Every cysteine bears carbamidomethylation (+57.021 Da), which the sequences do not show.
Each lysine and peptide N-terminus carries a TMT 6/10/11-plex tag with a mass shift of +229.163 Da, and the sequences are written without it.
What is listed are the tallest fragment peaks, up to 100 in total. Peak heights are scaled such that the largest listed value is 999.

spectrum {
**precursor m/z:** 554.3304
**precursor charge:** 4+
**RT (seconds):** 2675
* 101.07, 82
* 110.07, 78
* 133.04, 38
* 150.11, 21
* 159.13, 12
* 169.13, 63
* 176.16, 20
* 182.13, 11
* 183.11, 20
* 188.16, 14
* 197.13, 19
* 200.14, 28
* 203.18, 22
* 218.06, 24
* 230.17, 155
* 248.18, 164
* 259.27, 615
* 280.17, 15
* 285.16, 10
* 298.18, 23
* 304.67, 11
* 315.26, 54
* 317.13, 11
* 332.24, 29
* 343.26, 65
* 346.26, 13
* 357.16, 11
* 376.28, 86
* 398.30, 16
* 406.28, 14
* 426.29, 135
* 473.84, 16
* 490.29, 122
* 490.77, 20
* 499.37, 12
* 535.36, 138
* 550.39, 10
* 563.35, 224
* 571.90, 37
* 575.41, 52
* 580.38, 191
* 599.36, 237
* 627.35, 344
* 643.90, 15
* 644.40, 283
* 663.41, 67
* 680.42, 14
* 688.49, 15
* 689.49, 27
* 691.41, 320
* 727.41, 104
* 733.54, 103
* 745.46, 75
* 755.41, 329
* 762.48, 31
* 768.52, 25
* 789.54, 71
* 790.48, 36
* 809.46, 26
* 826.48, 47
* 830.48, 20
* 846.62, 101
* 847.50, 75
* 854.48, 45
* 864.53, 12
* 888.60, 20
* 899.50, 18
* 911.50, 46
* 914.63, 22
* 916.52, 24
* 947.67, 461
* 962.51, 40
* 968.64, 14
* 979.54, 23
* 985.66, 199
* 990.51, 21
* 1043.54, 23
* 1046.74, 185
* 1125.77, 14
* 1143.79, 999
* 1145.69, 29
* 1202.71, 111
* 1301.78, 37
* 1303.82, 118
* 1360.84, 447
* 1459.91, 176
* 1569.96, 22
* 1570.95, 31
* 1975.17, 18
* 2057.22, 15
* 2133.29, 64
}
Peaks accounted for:
376.28: y1
733.54: y2
846.62: y3
947.67: y4
1046.74: y5
1143.79: y6
1303.82: y7
1360.84: y8
1459.91: y9
343.26: b1
490.29: b2
627.35: b3
755.41: b4
854.48: b5
911.50: b6
1125.77: y6-H2O
643.90: y7-NH3++
1569.96: y10-H2O
1570.95: y10-NH3
426.29: b2-CH4SO
563.35: b3-CH4SO
691.41: b4-CH4SO
790.48: b5-CH4SO
847.50: b6-CH4SO
315.26: a1
599.36: a3
727.41: a4
826.48: a5
169.13: internal PV-CO
197.13: internal PV
218.06: internal GC
280.17: internal PVT-H2O
285.16: internal QVG
298.18: internal PVT
317.13: internal VGC
357.16: internal CPV
768.52: internal PVTIK
101.07: imm(Q)
110.07: imm(H)
133.04: imm(C(cam))
230.17: tag ion
Potential peptides:
1. LM(ox)HQVGCPVTIKK | 99%
PTMs: oxidation on M2; Formula: C90[13C]12H175N22[15N]3O24S2; Calculated mass: 2213.2997 Da; Share of listed intensity explained: 66%; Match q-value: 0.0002; From protein: Homoserine dehydrogenase (hom, P19582); Residues: 29-41; Organism: Bacillus subtilis; Order taken from the database: none

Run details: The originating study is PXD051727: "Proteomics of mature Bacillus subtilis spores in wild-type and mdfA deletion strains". Sampled organism(s): Bacillus subtilis PY79. Sample details: strain: PY79; material: mature spores; extract: high pH reversed-phase peptide fraction; fraction: 8. Enzyme used for proteolysis: trypsin. Mass spectrometer used: Orbitrap Fusion.